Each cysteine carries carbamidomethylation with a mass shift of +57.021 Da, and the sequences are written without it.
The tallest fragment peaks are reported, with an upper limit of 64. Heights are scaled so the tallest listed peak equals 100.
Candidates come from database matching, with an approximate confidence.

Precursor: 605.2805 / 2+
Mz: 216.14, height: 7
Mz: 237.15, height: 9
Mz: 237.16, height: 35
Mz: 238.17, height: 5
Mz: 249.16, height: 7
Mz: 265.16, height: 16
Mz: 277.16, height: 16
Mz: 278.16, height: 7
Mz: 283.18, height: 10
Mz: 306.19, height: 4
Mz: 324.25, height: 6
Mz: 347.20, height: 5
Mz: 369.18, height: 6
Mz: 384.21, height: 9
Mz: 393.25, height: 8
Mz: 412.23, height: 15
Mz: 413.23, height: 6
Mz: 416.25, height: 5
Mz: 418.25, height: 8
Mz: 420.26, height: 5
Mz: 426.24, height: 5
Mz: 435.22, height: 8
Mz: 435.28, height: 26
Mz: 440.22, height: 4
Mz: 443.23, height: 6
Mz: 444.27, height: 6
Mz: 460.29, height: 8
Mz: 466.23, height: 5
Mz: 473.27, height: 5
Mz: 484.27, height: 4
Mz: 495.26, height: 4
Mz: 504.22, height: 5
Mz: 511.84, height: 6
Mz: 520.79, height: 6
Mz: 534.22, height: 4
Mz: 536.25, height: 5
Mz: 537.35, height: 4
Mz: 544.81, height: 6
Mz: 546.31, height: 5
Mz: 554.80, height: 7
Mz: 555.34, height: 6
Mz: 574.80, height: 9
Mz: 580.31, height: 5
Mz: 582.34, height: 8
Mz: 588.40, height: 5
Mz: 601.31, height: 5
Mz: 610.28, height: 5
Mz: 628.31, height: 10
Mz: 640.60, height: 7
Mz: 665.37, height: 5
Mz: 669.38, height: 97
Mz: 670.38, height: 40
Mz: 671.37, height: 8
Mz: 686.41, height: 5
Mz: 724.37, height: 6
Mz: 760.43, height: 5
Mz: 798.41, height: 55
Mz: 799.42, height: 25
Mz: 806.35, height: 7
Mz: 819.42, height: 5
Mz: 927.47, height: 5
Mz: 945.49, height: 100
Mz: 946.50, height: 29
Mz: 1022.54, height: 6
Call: TYFESFPYR [99%]
PTMs: none
Formula: C59H76N12O16
Calculated monoisotopic mass: 1208.5502 Da
Precursor mass error: -3.1 ppm
Intensity explained: 65%
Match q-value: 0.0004
Order not fixed by the main ion series: P7-R9
Assigned peaks:
237.16  a2
265.16  b2
384.21  a3
412.23  b3
413.23  b3 M+1
418.25  y3-17
435.28  y3
473.27  y7(2+)
554.80  y8(2+)
582.34  y4
610.28  b5-18
628.31  b5
669.38  y5
670.38  y5 M+1
798.41  y6
799.42  y6 M+1
927.47  y7-18
945.49  y7
946.50  y7 M+1

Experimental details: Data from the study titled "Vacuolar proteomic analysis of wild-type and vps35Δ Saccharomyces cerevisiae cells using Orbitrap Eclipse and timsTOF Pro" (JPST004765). Organism(s): Saccharomyces cerevisiae. Vacuoles isolated from stationary-phase yeast cells; label-free LC-MS/MS acquired on Orbitrap Eclipse and timsTOF Pro for cross-validation. The sample: strain: BY4741; material: isolated vacuoles; genotype: wild type; time: stationary phase. The peptides come from proteins digested with trypsin. Fragment masses are of low resolution, good to about 0.5 m/z.